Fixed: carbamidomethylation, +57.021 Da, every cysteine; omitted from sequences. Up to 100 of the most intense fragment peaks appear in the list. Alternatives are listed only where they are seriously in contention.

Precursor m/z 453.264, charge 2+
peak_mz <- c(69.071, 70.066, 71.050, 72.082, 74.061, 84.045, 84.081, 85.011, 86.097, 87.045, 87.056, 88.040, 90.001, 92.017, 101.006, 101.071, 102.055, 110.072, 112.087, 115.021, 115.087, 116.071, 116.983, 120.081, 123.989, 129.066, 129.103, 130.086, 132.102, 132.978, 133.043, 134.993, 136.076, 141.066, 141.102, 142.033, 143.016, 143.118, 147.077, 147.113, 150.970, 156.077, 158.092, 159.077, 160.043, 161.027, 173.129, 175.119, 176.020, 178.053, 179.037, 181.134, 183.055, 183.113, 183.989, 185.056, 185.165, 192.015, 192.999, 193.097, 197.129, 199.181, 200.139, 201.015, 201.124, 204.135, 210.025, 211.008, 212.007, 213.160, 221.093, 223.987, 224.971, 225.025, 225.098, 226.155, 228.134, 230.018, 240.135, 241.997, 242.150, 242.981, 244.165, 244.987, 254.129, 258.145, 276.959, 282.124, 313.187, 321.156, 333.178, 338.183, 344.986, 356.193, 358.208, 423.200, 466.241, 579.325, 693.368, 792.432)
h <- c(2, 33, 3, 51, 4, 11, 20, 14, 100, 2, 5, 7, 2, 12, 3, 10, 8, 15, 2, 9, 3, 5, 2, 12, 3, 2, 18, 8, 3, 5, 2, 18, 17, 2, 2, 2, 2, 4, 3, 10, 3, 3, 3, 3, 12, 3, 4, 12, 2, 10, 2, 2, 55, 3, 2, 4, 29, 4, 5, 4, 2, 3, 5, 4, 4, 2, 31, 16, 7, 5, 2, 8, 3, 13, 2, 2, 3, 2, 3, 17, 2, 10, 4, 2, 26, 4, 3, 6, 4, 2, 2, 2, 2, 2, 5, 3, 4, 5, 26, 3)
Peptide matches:
1) LVNLQYR [90%]
Formula: C41H68N12O11; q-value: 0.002; Protein: Lysosomal protective protein (CTSA, P10619); Protein positions: 365-371; Organism: Homo sapiens; Observed mass: 904.513 Da; Specificity: one end was not made by the enzyme; Stretches of unproven order: none
Fragment annotation: 86.097 (imm L/I), 72.082 (imm V), 185.165 (a(2)), 693.368 (y(5)), 136.076 (imm Y), 175.119 (y(1)), 84.045 (imm Q-NH3), 101.071 (imm Q), 213.160 (b(2)), 87.056 (imm N), 579.325 (y(4)), 466.241 (y(3)), 158.092 (y(1)-NH3), 792.432 (y(6)), 321.156 (y(2)-NH3), 356.193 (internal NLQ), 112.087 (imm R-NH3), 338.183 (y(2))

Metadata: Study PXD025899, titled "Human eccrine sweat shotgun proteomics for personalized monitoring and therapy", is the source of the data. Sample organism: Homo sapiens. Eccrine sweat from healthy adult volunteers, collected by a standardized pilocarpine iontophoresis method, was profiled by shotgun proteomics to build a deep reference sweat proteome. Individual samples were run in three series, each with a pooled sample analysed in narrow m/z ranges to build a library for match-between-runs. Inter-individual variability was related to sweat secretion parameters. Conditions of this sample: material: eccrine sweat; clinical group: healthy. The digestion used trypsin. Instrument of acquisition: Q Exactive Plus. The software merged each recognised isotope cluster into one peak at charge 1.